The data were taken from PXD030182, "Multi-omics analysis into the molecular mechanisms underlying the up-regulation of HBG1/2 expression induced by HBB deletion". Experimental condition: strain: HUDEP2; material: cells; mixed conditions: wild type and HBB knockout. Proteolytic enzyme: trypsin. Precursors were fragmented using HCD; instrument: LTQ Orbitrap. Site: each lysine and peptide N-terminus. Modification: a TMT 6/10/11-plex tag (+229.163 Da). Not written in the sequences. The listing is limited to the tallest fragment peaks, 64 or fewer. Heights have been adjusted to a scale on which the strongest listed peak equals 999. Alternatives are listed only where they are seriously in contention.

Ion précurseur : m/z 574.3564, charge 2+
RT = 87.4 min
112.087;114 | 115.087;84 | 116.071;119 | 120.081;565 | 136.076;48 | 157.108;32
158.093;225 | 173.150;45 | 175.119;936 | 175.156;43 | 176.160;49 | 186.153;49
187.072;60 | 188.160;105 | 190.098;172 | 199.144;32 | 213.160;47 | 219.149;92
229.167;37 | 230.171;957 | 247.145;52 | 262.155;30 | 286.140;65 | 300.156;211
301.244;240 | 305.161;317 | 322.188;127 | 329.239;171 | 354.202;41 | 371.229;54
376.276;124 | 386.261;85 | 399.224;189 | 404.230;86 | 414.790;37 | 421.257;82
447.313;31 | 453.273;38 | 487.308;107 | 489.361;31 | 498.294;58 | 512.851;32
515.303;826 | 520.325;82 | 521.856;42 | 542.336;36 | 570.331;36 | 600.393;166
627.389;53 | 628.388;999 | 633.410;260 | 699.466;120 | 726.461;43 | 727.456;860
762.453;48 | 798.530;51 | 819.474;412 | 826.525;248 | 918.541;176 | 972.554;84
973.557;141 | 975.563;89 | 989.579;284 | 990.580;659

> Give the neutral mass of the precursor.
1146.698 Da, calculated as (m/z − 1.00728) × 2.

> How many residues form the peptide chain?
Peptide length = 8 residues.

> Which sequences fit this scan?
VGEIVVFR (0.99)

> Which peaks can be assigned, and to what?
175.12 y1+ | 322.19 y2+ | 421.26 y3+ | 520.33 y4+ | 633.41 y5+ | 762.45 y6+ | 819.47 y7+ | 329.24 b1+ | 386.26 b2+ | 515.30 b3+ | 628.39 b4+ | 727.46 b5+ | 826.53 b6+ | 157.11 y1-H2O+ | 158.09 y1-NH3+ | 305.16 y2-NH3+ | 404.23 y3-NH3+ | 301.24 a1+ | 487.31 a3+ | 600.39 a4+ | 699.47 a5+ | 798.53 a6+ | 187.07 internal-GE | 199.14 internal-VV | 213.16 internal-IV | 219.15 internal-VF-CO | 247.15 internal-VF | 300.16 internal-GEI | 399.22 internal-GEIV | 112.09 immonium R-NH3 | 120.08 immonium F | 230.17 intact tag

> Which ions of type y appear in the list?
y1, y2, y3, y4, y5, y6 and y7.

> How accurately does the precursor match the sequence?
m/z calculated: 574.3555. Resulting error: +1.6 ppm.